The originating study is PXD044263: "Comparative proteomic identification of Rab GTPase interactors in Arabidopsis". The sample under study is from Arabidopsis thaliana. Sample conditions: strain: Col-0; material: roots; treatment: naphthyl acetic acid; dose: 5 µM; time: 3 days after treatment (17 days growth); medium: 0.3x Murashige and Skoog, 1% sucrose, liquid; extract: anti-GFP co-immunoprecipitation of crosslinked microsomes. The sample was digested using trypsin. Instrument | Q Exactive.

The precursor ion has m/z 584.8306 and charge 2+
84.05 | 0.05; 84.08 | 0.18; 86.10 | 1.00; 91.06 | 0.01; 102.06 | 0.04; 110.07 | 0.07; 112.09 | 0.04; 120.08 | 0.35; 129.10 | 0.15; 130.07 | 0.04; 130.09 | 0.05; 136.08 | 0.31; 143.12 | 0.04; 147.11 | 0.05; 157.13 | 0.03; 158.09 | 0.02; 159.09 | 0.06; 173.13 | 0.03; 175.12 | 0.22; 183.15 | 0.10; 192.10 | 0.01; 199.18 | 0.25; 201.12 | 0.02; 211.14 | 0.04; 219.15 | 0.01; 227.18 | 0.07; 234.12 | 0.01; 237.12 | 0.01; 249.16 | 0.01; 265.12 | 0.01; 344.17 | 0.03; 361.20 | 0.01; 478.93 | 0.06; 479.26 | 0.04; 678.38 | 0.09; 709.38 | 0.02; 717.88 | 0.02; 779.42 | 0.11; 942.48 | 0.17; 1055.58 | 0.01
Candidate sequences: {"LLYTGFLWR": 0.99}
PTMs: none
Calculated monoisotopic mass: 1167.6441 Da
Precursor error: +2.2 ppm
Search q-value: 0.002
Fragment assignments: 175.12 is y1, 361.20 is y2, 678.38 is y5, 779.42 is y6, 942.48 is y7, 1055.58 is y8, 227.18 is b2, 158.09 is y1-NH3, 344.17 is y2-NH3, 199.18 is a2, 237.12 is int(YT-CO), 265.12 is int(YT), 86.10 is imm L/I, 112.09 is imm R-NH3, 120.08 is imm F, 136.08 is imm Y, 159.09 is imm W